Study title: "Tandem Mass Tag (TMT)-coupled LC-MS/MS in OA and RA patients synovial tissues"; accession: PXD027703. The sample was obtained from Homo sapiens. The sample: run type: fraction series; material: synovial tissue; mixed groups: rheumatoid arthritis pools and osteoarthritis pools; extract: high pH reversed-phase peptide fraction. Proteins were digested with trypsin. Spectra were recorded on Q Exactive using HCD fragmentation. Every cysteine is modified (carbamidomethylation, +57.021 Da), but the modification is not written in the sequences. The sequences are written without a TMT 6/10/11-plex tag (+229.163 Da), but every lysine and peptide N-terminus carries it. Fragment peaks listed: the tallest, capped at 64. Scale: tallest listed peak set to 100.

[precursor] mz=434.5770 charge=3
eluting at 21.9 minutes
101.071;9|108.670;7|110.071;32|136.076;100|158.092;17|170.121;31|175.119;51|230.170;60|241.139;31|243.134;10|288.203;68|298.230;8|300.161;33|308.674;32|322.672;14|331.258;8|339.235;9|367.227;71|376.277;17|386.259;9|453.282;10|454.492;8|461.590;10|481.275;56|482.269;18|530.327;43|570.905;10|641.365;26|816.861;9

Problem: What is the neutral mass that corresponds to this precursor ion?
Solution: By the relation M = (m/z − 1.00728) × 3, M is 1300.709 Da.

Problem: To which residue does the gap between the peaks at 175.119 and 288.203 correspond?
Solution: Taking the difference yields 113.084, in agreement with leucine or isoleucine (L/I), residue mass 113.084.

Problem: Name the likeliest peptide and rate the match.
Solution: HNYQLELR (99%)

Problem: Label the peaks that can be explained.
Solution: 101.071 Q immonium, 110.071 H immonium, 136.076 Y immonium, 158.092 y1-NH3, 175.119 y1, 230.170 cleaved tag, 241.139 b2++, 243.134 internal-LE, 288.203 y2, 322.672 b3++, 339.235 a1, 367.227 b1, 453.282 a2, 481.275 b2, 530.327 y4, 641.365 y5-NH3